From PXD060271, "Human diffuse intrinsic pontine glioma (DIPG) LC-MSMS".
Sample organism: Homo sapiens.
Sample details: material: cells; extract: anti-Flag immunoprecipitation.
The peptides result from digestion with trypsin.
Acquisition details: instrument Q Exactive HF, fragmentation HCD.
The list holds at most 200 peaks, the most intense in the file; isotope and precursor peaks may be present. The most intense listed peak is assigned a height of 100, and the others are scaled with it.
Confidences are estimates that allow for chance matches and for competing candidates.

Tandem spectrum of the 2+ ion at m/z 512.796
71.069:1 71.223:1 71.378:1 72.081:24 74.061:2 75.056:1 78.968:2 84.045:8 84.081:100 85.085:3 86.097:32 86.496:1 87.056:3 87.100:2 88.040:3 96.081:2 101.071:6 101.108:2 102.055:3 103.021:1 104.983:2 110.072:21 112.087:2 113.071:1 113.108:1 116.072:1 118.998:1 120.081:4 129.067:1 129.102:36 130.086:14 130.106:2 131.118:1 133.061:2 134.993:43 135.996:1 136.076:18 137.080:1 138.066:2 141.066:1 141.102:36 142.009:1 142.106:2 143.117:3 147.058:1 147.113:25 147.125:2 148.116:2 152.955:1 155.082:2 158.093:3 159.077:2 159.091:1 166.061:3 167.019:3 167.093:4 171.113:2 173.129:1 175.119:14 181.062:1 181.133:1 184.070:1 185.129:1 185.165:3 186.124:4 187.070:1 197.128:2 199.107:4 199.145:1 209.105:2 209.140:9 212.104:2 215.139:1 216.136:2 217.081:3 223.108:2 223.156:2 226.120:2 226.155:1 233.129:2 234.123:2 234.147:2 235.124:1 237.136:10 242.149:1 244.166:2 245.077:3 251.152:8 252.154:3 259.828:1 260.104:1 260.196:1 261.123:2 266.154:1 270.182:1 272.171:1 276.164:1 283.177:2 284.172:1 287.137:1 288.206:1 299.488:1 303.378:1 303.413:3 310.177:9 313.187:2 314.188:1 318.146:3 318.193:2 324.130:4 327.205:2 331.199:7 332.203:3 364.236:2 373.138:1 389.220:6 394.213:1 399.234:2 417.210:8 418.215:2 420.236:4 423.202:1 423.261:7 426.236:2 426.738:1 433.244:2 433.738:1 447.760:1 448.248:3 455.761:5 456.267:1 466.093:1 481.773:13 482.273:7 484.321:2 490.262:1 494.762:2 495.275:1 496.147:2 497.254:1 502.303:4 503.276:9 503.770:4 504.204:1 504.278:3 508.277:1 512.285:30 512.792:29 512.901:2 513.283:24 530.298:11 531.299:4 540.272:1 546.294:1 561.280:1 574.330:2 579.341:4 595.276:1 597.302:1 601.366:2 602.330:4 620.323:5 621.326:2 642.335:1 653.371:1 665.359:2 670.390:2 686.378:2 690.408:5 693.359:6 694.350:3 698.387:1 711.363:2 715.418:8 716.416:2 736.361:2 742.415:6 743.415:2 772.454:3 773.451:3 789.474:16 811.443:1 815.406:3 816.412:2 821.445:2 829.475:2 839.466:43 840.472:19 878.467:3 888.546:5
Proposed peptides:
  [+57.0215]-KPYGVLYK - 55%
  K[+57.0215]PYGVLYK - 30%
Too few site-determining ions to place the modification firmly.
Protein: Ribosome production factor 2 homolog (RPF2, Q9H7B2)
Labelled peaks (top candidate): y1 +K (147.113), y2 +Y (310.177), y3 +L (423.261), y6 +YGV (742.415), y7 +P (839.466), y7(2+) (420.236), b1 +[+57.0215]-K (186.124), b2 +P (283.177), b5 +YGV (602.330), b6 +L (715.418), y1-18 (129.102), y1-17 (130.086), b2-17 (266.154), b6-17 (698.387), prec(2+) (512.792), internal-GVL (270.182), internal-PYG (318.146), internal-YGVL (433.244), internal-PYGVL (530.298), internal-PYGVLY (693.359), imm. V (72.081), imm. K-17 (84.081), imm. L/I (86.097), imm. K (101.108), imm. Y (136.076), imm. K-17+i (85.085), imm. L/I+i (87.100), y1-18+i (130.106), imm. Y+i (137.080), y1+i (148.116), internal-PYGVL+i (531.299), b6+i (716.416), y6+i (743.415), y7+i (840.472)